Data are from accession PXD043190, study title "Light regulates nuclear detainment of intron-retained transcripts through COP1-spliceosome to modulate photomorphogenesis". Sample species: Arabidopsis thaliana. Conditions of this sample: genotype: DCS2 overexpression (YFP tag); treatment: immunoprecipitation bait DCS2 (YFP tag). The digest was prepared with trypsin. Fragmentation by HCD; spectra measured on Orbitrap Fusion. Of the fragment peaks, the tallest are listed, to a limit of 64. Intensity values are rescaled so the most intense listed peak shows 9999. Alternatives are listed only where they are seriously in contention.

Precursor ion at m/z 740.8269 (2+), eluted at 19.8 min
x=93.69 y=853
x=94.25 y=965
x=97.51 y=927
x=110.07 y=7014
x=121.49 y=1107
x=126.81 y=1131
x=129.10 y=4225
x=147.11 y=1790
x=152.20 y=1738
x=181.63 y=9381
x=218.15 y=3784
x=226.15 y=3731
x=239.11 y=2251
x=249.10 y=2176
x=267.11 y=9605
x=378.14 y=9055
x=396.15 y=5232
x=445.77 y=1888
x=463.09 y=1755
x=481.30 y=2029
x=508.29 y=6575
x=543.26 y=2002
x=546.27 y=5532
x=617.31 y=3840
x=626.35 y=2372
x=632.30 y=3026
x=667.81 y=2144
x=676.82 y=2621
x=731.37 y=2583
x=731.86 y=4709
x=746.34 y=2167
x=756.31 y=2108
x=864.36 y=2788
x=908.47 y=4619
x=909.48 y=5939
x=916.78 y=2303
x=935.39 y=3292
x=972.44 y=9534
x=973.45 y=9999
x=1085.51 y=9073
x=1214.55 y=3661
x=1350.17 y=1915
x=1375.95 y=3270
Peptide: HEEPAGGADAPNGMK (0.90)
Modified residues: none | Precursor mass error: -1.3 ppm | Share of listed intensity explained: 41% | Cleavages seen: 5 of 14
Fragment matches:
147.11 → y1
546.27 → y5
617.31 → y6
1085.51 → y12
543.26 → y12²⁺
1214.55 → y13
267.11 → b2
396.15 → b3
935.39 → b10
129.10 → y1-H2O
249.10 → b2-H2O
378.14 → b3-H2O
239.11 → a2
110.07 → imm. H